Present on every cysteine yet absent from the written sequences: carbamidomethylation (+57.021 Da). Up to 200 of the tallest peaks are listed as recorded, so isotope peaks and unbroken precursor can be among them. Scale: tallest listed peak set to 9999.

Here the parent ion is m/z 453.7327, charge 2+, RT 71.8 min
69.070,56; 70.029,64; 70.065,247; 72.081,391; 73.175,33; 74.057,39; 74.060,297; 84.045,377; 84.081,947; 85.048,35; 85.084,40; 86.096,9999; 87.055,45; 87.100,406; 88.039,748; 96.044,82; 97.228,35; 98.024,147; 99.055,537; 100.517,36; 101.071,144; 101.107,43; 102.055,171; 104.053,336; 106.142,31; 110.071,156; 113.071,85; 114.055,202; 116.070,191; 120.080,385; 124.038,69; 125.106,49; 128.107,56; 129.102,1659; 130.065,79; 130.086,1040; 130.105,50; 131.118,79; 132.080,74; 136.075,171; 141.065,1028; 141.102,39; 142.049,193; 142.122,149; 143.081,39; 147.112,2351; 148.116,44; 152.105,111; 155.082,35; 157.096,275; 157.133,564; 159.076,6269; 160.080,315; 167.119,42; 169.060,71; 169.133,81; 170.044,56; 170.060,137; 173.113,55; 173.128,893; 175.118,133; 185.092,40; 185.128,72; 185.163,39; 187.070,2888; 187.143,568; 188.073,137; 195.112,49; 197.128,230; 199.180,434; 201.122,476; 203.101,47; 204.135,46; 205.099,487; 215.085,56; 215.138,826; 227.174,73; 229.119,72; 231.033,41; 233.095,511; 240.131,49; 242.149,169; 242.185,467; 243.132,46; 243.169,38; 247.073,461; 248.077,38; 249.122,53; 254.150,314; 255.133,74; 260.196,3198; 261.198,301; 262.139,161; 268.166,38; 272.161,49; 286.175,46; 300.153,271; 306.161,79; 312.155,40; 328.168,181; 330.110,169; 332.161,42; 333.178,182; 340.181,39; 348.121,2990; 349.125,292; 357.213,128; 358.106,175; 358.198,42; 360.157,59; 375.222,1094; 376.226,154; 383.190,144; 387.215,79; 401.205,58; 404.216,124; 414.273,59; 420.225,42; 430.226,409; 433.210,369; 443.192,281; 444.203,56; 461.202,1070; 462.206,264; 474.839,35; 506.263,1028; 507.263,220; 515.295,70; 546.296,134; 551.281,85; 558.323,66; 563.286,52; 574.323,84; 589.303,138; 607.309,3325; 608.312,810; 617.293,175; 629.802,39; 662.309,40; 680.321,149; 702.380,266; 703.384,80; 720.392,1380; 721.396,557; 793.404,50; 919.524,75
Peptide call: DALTMDIK (very high)
Modifications: none
Formula: C38H67N9O14S
Theoretical neutral mass: 905.4528 Da
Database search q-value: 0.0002
Protein: Tyrosine-protein kinase (MEDL_6393, A0A8S3Q462)
Species: Mytilus edulis
Stretches of unproven order: D1-A2
Ions assigned: 74.060 = immonium T | 84.081 = immonium K-NH3 | 85.084 = immonium K-NH3 13C | 86.096 = immonium L/I | 87.100 = immonium L/I 13C | 88.039 = a1 | 101.107 = immonium K | 104.053 = immonium M | 129.102 = y1-H2O | 130.086 = y1-NH3 | 130.105 = y1-H2O 13C | 147.112 = y1 | 148.116 = y1 13C | 157.133 = AL-CO internal | 159.076 = a2 | 160.080 = a2 13C | 169.060 = b2-H2O | 185.128 = AL internal | 187.070 = b2 | 187.143 = LT-CO internal | 188.073 = b2 13C | 197.128 = LT-H2O internal | 201.122 = DI-CO internal | 205.099 = TM-CO internal | 215.085 = TM-H2O internal | 215.138 = LT internal | 229.119 = DI internal | 233.095 = TM internal | 242.185 = y2-H2O | 243.169 = y2-NH3 | 247.073 = MD internal | 248.077 = MD internal 13C | 260.196 = y2 | 261.198 = y2 13C | 268.166 = ALT-H2O internal | 272.161 = a3 | 286.175 = ALT internal | 300.153 = b3 | 330.110 = TMD-H2O internal | 348.121 = TMD internal | 349.125 = TMD internal 13C | 357.213 = y3-H2O | 358.198 = y3-NH3 | 360.157 = MDI internal | 375.222 = y3 | 376.226 = y3 13C | 383.190 = b4-H2O | 387.215 = y7-H2O(2+) | 401.205 = b4 | 461.202 = LTMD internal | 462.206 = LTMD internal 13C | 506.263 = y4 | 507.263 = y4 13C | 589.303 = y5-H2O | 607.309 = y5 | 608.312 = y5 13C | 702.380 = y6-H2O | 703.384 = y6-H2O 13C | 720.392 = y6 | 721.396 = y6 13C

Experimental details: The sample is from Mytilus edulis. Recorded for this sample: material: digestive gland mitochondria; extract: phosphoprotein enrichment; treatment: hypoxia-reoxygenation (10 min anoxia, 15 min reoxygenation). Digest: trypsin. These spectra were measured on Q Exactive.